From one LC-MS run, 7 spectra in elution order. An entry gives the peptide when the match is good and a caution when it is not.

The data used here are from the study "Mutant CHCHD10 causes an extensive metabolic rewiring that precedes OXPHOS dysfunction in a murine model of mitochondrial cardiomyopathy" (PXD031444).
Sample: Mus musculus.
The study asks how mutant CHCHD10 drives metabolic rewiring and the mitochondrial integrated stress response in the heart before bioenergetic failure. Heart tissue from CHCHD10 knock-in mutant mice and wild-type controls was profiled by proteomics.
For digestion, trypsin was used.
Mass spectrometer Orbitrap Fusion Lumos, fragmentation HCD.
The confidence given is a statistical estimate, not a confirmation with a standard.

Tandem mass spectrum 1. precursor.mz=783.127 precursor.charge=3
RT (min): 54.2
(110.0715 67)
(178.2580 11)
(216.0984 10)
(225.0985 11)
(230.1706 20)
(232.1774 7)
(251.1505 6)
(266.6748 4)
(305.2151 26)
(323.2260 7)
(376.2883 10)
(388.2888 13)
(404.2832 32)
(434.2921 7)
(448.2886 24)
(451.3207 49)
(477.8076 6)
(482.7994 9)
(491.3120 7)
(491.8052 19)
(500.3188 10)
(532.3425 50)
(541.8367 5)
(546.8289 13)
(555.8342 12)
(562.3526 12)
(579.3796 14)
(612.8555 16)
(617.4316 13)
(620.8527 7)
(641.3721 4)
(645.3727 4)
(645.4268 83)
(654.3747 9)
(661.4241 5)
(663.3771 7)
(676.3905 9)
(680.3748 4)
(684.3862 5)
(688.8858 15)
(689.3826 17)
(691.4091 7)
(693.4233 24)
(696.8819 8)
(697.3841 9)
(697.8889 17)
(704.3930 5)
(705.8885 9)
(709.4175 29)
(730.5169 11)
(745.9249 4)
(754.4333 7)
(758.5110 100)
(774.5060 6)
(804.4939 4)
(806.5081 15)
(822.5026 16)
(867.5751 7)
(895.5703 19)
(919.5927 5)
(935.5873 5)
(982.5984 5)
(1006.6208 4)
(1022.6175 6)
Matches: unidentified

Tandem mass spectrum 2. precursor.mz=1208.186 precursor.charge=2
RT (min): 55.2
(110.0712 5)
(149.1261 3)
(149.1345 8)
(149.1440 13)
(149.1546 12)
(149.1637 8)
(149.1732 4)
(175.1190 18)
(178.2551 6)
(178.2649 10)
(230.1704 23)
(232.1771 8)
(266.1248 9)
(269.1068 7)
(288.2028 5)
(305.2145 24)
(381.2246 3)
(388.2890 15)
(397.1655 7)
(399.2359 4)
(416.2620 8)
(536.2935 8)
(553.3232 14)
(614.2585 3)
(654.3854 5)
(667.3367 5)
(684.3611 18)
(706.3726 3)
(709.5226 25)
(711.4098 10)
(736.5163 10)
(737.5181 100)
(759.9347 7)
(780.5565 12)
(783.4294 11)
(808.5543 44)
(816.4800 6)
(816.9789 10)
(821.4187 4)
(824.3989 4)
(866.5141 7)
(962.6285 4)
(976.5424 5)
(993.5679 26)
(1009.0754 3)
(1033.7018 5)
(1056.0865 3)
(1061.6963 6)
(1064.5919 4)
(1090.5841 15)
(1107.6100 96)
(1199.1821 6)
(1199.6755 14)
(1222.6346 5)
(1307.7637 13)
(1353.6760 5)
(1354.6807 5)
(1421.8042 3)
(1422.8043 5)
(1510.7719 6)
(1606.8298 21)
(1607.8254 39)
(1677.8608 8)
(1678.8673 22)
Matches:
  [+304.2071]-K[+304.2071]APGVMDNPLVMHQLR at M+1 (high)
Fragment assignments:
b1: 737.5181
y9: 1107.6100
b2: 808.5543
y14 M+1: 1607.8254
y8: 993.5679
a1: 709.5226
intact tag: 305.2145
y15 M+1: 1678.8673
y14: 1606.8298
y5: 684.3611
y1: 175.1190
y9-NH3: 1090.5841
precursor-NH3++ M+1: 1199.6755
y4: 553.3232
b7: 1307.7637
a2: 780.5565
y6: 783.4294
b10++ M+1: 816.9789
b8++: 711.4098
internal-HQ: 266.1248
y4-NH3: 536.2935
y15: 1677.8608
y3: 416.2620
internal-MH: 269.1068
b9++: 759.9347
internal-MHQ: 397.1655
b10++: 816.4800
b5: 1061.6963
precursor-NH3++: 1199.1821
y2: 288.2028
a5: 1033.7018
H immonium: 110.0712
b8 M+1: 1422.8043
y11 M+1: 1354.6807
y11: 1353.6760
y5-NH3: 667.3367
y10: 1222.6346
y8-NH3: 976.5424
b4: 962.6285
y3-NH3: 399.2359
b8: 1421.8042
internal-PLVMHQ: 706.3726
internal-PGVMDN: 614.2585

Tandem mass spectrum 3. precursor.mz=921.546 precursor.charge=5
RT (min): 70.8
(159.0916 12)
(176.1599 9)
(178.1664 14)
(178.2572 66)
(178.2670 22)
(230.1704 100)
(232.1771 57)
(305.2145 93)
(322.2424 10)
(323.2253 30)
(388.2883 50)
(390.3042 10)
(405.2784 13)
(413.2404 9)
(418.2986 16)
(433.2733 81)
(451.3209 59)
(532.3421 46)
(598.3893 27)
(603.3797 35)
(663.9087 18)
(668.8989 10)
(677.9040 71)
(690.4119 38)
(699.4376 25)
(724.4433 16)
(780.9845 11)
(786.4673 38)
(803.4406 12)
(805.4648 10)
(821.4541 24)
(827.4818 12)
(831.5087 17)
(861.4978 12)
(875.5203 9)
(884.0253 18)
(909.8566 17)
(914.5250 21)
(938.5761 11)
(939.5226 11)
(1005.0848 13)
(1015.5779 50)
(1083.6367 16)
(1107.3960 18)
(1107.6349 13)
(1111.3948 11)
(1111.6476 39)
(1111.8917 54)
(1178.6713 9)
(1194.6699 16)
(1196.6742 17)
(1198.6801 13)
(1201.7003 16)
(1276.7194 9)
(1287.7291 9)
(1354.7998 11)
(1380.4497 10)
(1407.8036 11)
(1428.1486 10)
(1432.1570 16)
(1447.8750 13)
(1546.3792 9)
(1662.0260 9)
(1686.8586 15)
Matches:
  [+304.2071]-QVASMTK[+304.2071]PTTIIEK[+304.2071]NGDTITIK[+304.2071]TQSTFK[+304.2071] at M+1 (fairly high)
  [+304.2071]-QVASMTK[+304.2071]PTTIIEK[+304.2071]N[+0.9840]GDTITIK[+304.2071]TQSTFK[+304.2071] (very low)
The 1 Da shift has two readings: isotope or deamidation.
Fragment assignments for the leading candidate:
intact tag: 305.2145
b1: 433.2733
b7++: 677.9040
y1: 451.3209
y6: 1015.5779
b2: 532.3421
y4: 786.4673
b4: 690.4119
b3: 603.3797
y2: 598.3893
y3: 699.4376
b5: 821.4541
y5: 914.5250
b11++: 884.0253
y9++: 831.5087
b17+++: 909.8566
y21+++: 1083.6367
y7++: 724.4433
a1: 405.2784
b13++: 1005.0848
y7: 1447.8750
b5-H2O: 803.4406
b10++: 827.4818
y8++: 780.9845
y11++: 938.5761
b7: 1354.7998
b7-H2O++: 668.8989
internal-PTTI: 413.2404

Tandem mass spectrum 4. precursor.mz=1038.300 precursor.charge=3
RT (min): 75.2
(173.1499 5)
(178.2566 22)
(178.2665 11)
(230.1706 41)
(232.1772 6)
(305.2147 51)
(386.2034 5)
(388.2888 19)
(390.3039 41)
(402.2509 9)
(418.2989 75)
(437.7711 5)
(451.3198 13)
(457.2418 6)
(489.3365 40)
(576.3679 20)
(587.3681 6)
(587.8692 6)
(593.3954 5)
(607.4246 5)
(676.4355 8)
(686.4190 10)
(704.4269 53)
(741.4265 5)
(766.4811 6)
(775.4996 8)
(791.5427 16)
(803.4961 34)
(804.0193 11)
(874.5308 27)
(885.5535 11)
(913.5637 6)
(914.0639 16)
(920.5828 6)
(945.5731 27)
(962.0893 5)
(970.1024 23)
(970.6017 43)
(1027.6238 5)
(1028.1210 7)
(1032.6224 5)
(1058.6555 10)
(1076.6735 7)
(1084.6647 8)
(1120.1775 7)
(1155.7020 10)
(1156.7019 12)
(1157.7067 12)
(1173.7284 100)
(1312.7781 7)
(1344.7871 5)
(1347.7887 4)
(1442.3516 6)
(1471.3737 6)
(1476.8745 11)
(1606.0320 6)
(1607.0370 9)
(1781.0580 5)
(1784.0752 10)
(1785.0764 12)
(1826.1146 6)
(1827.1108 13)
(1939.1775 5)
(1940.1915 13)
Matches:
  [+304.2071]-IASQVAALDLGYK[+304.2071]PGVEAIRK[+304.2071] at M+1 (high)
Fragment assignments:
y8: 1173.7284
b1: 418.2989
b4: 704.4269
intact tag: 305.2147
y12++ M+1: 970.6017
a1: 390.3039
b2: 489.3365
b5: 803.4961
b6: 874.5308
b7: 945.5731
y12++: 970.1024
b3: 576.3679
y11++ M+1: 914.0639
y4: 791.5427
y1: 451.3198
y11 M+1: 1827.1108
y8-NH3 M+1: 1157.7067
y8-NH3: 1156.7019
b8: 1058.6555
b4-H2O: 686.4190
y9 M+1: 1607.0370
a4: 676.4355
a5: 775.4996
y13++ M+1: 1028.1210
y7: 1076.6735
y8++ M+1: 587.8692
y11: 1826.1146
y5: 920.5828
y8++: 587.3681
y11++: 913.5637
y9: 1606.0320
internal-LGYK[+304.2071]: 766.4811
internal-ASQV: 386.2034
y13++: 1027.6238
y2: 607.4246
y20++: 1347.7887

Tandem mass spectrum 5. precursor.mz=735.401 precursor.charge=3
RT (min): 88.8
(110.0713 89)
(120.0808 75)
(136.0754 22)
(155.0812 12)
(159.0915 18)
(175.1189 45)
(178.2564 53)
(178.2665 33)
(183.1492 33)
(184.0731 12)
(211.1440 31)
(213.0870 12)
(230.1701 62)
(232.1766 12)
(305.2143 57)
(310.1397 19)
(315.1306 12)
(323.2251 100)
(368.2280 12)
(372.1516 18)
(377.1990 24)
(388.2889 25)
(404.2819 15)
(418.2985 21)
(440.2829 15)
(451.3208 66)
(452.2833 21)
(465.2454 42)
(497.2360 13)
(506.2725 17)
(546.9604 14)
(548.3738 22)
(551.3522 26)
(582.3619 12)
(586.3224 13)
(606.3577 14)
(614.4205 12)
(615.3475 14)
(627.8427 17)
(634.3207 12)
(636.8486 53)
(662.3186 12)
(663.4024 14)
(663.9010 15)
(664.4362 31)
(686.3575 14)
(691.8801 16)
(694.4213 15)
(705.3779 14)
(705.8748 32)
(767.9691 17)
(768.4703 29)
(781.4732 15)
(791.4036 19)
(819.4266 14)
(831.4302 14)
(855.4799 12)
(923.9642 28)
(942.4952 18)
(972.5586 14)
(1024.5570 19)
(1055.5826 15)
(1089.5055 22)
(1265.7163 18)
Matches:
  [+304.2071]-C[+57.0215]PTQFPLILWHPYAR at M+1 (medium)
Fragment assignments:
H immonium: 110.0713
F immonium: 120.0808
intact tag: 305.2143
y1: 175.1189
b1: 465.2454
Y immonium: 136.0754
b4: 791.4036
y10: 1265.7163
y7: 942.4952
W immonium: 159.0915
y4: 506.2725
y8: 1055.5826

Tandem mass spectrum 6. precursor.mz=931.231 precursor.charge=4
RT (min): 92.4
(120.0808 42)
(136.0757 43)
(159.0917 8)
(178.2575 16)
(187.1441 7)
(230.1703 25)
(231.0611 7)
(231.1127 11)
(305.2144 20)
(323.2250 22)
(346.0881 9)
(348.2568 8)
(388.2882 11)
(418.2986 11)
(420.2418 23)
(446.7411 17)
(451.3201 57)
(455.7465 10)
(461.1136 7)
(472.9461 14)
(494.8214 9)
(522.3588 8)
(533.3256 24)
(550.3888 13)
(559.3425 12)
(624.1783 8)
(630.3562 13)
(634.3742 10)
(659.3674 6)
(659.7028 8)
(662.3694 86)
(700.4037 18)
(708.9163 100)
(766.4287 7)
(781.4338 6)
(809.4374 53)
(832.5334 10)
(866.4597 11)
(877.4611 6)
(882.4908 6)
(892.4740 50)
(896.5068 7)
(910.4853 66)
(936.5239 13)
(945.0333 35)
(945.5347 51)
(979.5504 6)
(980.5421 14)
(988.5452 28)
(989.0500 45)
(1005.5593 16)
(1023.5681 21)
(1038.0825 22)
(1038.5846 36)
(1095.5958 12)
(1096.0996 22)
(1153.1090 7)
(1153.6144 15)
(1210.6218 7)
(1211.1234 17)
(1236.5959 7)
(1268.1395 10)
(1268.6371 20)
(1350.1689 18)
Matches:
  [+304.2071]-DLEFTIYDDDDVSPFLDGLEERPQRK[+304.2071] at M+1 (high)
Fragment assignments:
y9++: 708.9163
b3: 662.3694
b5: 910.4853
y1: 451.3201
b4: 809.4374
y13++ M+1: 945.5347
b5-H2O: 892.4740
y14++ M+1: 989.0500
Y immonium: 136.0757
F immonium: 120.0808
y15++ M+1: 1038.5846
y13++: 945.0333
y14++: 988.5452
b2: 533.3256
b1: 420.2418
y15++: 1038.0825
y16++ M+1: 1096.0996
b6: 1023.5681
y19++ M+1: 1268.6371
intact tag: 305.2144
y9-NH3++: 700.4037
y18++ M+1: 1211.1234
b6-H2O: 1005.5593
y17++ M+1: 1153.6144
y9+++: 472.9461
y13+++: 630.3562
y13-NH3++: 936.5239
y6++: 559.3425
y16++: 1095.5958
y4: 832.5334
a3: 634.3742
y19++: 1268.1395
internal-DDD: 346.0881
y5++: 494.8214
y14+++ M+1: 659.7028
internal-DDDD: 461.1136
y12++: 896.5068
y17++: 1153.1090
y18++: 1210.6218
internal-DD: 231.0611
y10++: 766.4287
a5: 882.4908
y14-H2O++: 979.5504
y14+++: 659.3674

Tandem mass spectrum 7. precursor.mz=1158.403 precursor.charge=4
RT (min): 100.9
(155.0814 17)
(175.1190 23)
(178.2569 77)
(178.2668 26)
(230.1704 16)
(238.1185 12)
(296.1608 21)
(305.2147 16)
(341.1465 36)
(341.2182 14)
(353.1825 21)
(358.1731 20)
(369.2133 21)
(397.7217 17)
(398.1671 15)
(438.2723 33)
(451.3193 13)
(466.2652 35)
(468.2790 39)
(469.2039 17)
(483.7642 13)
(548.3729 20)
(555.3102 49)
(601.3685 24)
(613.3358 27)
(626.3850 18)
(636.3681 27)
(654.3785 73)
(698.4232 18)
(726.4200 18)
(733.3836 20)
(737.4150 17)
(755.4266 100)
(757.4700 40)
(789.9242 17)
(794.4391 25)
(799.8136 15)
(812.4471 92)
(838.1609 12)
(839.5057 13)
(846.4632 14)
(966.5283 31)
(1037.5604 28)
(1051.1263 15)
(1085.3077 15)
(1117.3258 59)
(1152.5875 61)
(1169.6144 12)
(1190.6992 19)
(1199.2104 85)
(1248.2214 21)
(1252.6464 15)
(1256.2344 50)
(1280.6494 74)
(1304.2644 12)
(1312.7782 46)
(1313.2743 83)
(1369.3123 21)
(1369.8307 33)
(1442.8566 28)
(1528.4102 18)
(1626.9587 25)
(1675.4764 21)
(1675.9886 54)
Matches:
  [+304.2071]-YSVTGPGADQPPTGIFIINPISGQLSVTK[+304.2071]PLDRELIAR at M+1 (fairly high)
Fragment assignments:
b4: 755.4266
b5: 812.4471
y19++: 1199.2104
y21++ M+1: 1313.2743
b10: 1280.6494
b3: 654.3785
b9: 1152.5875
y28+++: 1117.3258
y28++ M+1: 1675.9886
y20++: 1256.2344
b2: 555.3102
y21++: 1312.7782
y6: 757.4700
b1: 468.2790
internal-DQP: 341.1465
internal-PPTGI: 466.2652
internal-IINP: 438.2723
b7: 966.5283
y23++: 1442.8566
b8: 1037.5604
internal-PPTGIF: 613.3358
b3-H2O: 636.3681
y27++: 1626.9587
b5-H2O: 794.4391
y5: 601.3685
y1: 175.1190
y22++: 1369.3123
internal-PTGI: 369.2133
internal-PPT: 296.1608
internal-PPTG: 353.1825
y28++: 1675.4764
y19-NH3++: 1190.6992
a3: 626.3850
internal-PGADQ: 469.2039
internal-GP: 155.0814
b4-H2O: 737.4150
intact tag: 305.2147
y19+++: 799.8136
a10: 1252.6464
internal-IIN: 341.2182
y21-NH3++: 1304.2644